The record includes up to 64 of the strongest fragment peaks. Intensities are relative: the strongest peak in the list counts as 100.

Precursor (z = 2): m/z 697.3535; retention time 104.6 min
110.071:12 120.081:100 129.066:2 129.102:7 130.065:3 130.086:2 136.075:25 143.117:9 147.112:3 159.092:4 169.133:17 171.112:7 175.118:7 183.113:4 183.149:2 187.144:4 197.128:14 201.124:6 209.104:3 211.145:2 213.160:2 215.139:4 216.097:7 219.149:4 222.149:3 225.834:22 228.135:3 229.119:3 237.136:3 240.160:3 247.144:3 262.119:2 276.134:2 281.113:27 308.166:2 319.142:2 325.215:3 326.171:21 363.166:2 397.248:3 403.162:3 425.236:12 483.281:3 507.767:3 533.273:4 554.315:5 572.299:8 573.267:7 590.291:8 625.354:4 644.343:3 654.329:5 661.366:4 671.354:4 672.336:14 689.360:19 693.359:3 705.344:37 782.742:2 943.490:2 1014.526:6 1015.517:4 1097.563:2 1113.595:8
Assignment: AVTNFGVPVEVFD (almost certain, 99%)
Molecular formula: C65H96N14O20
Calculated monoisotopic mass: 1392.6925 Da
Explained intensity: 67%
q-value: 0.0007
Source protein: Bromodomain-containing protein 7 (BRD7, Q9NPI1)
Residues: 523-535
Protein's organism: Homo sapiens
Measured neutral mass: 1392.692 Da
Specificity: one end was not made by the enzyme
Fragment ions: y2 = 281.113; y6 = 705.344; b2 = 171.112; b5 = 533.273; b6 = 590.291; b7 = 689.360; b10 = 1014.526; b11 = 1113.595; b6-17 = 573.267; b7-18 = 671.354; b7-17 = 672.336; a2 = 143.117; a7 = 661.366; int. VP-28 = 169.133; int. VT-18 = 183.113; int. VP = 197.128; int. VT = 201.124; int. TN = 216.097; int. VF-28 = 219.149; int. VE = 229.119; int. VF = 247.144; int. NF = 262.119; int. NFG = 319.142; int. PVE = 326.171; int. TNF = 363.166; int. VPVE = 425.236; F immonium = 120.081

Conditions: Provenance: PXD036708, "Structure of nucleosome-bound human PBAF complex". organism=Homo sapiens. Structural study of the recombinant 13-subunit human PBAF chromatin remodeling complex bound to an in vitro acetylated nucleosome in the ADP-BeF3 state. Cross-linking mass spectrometry of the PBAF-nucleosome complex supported cryo-EM model building; the three runs are repeat injections of one cross-linked sample. Recorded for this sample: strain: Expi293F; material: purified recombinant PBAF complex bound to acetylated nucleosome; treatment: DSS cross-linking with ADP-BeF3. The digesting enzyme was trypsin. The instrument was Q Exactive, and the fragmentation method was HCD.